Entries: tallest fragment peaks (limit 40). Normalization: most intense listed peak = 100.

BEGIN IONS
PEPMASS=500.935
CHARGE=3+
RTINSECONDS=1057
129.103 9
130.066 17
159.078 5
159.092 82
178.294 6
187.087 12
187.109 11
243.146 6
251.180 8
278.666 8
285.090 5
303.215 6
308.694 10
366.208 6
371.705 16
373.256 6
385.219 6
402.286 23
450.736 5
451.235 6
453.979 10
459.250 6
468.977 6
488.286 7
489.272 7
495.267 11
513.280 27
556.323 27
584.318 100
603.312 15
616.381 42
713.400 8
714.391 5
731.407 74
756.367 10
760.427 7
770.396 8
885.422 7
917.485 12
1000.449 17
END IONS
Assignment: IRDQAWDDVVRK, 99%
PTMs: none | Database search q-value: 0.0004 | Order taken from the database: I1-D3, R11-K12
Ion assignments: y1-H2O = 129.103, immonium W = 159.092, y4²⁺ = 251.180, y2 = 303.215, y5²⁺ = 308.694, y6²⁺ = 366.208, b3 = 385.219, y3 = 402.286, y7-NH3²⁺ = 450.736, y7-NH3²⁺ isotope = 451.235, y7²⁺ = 459.250, precursor-NH3³⁺ = 495.267, b4 = 513.280, a5 = 556.323, b5 = 584.318, y5 = 616.381, y6-H2O = 713.400, y6-NH3 = 714.391, y6 = 731.407, b6 = 770.396, b7 = 885.422, y7 = 917.485, b8 = 1000.449

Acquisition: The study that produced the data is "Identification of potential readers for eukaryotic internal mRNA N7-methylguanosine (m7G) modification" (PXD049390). In terms of species, the sample is from Homo sapiens. Sample details: strain: HepG2; material: cell lysate; extract: biotinylated RNA probe streptavidin pull-down; fraction: gel band 03. For digestion, trypsin was used. Acquired on Orbitrap Fusion Lumos.